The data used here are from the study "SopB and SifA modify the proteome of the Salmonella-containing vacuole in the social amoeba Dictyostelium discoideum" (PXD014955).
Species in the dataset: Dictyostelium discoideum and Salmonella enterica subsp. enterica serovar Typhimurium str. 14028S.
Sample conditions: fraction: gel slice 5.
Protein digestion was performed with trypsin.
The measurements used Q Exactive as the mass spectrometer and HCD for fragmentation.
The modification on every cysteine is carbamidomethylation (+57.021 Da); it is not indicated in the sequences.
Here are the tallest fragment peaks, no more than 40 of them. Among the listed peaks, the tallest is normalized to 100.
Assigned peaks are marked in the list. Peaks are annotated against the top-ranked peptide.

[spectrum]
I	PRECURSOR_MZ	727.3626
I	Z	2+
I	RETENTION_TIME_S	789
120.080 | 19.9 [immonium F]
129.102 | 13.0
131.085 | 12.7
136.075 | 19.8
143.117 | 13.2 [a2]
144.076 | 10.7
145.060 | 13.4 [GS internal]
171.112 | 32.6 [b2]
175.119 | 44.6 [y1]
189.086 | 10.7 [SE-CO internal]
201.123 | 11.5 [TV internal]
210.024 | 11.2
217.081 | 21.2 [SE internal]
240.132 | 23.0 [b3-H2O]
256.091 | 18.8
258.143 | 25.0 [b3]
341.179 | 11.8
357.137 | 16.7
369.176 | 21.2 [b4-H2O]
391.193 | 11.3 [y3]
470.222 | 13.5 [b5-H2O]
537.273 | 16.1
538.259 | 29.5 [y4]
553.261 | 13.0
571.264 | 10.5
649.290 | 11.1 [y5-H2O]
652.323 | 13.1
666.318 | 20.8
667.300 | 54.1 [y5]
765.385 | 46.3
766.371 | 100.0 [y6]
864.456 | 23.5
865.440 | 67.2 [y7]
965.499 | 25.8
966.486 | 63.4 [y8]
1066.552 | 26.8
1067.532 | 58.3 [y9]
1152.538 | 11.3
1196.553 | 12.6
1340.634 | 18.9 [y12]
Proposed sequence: LGSETTVVEFTN[+0.9840]R
Probability: 0.98
Other candidates: none
Formula: C62H100N16O24
Calculated mass: 1452.7096 Da
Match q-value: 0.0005
Protein match: Dihydrolipoyl dehydrogenase, mitochondrial (lpd, Q54EW8)
Protein positions: 215-227
Residues the ladder does not order: T11-N12